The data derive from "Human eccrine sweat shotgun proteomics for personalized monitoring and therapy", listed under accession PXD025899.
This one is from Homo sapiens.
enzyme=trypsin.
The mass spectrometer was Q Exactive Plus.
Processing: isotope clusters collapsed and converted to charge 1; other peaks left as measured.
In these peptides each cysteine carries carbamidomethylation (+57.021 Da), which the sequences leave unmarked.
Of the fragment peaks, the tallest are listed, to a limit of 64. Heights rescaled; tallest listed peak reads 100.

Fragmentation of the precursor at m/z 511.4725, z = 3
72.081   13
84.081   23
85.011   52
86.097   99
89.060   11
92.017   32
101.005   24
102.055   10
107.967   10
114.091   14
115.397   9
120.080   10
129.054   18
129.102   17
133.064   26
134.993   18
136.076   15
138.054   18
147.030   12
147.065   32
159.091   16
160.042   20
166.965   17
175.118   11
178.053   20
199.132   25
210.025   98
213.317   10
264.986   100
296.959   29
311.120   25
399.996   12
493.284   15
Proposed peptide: unassigned
Measured neutral mass: 1531.396 Da